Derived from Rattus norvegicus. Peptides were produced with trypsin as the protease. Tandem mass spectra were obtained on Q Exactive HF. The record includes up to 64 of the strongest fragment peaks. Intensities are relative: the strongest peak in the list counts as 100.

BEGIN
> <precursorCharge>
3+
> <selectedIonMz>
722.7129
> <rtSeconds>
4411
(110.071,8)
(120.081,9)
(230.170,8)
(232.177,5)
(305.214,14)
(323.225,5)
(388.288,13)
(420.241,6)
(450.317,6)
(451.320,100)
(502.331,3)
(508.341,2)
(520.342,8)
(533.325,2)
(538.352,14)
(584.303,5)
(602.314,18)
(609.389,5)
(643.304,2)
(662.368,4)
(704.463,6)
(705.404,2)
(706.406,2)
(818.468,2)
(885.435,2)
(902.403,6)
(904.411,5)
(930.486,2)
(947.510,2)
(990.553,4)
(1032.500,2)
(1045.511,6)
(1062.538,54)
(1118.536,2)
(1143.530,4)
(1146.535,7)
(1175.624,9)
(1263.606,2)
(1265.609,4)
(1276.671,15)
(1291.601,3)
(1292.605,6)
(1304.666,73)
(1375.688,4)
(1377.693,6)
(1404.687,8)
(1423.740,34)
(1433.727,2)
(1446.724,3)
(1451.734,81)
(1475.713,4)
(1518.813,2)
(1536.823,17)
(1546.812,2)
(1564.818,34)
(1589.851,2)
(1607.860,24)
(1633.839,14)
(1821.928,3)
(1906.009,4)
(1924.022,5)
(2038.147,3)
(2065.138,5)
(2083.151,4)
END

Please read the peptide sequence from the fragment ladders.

Taking the precursor at m/z 722.7129 with its charge of 3+, we get a neutral mass of 2165.117 Da.

The b series is read from the N-terminus and starts from a proton (1.007):
b1 420.241: +419.234 = D with the terminal +304.21
b2 533.325: +113.084 = L/I
b3 662.368: +129.043 = E
b4 818.468: +156.100 = R
b5 947.510: +129.042 = E
b6 1062.538: +115.028 = D
b7 1175.624: +113.086 = L/I
b8 1304.666: +129.042 = E
b9 1451.734: +147.068 = F
b10 1564.818: +113.084 = L/I
From the last b ion to the whole peptide (MH+, less water): 583.30 = an unassigned stretch

Sequence with mass gaps: (tmtpro)-DLEREDLEFL<583.30>. Read L as L or I.

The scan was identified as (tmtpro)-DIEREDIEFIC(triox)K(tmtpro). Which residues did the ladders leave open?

- C(triox)K(tmtpro): calculated 583.296, observed 583.30
Peptide mass: 2165.117 Da (calculated).

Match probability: 0.90
Peak assignments:
451.32: y(1)
1451.73: b(9)
1304.67: b(8)
1062.54: b(6)
1564.82: b(10)
1423.74: a(9)
602.31: y(2)
1536.82: a(10)
1276.67: a(8)
305.21: cleaved tag
120.08: Imm-F
1175.62: b(7)
420.24: b(1)
1045.51: b(6)-NH3
584.30: y(2)-H2O
662.37: b(3)
818.47: b(4)
1433.73: b(9)-H2O
533.33: b(2)
1546.81: b(10)-H2O
930.49: b(5)-NH3
947.51: b(5)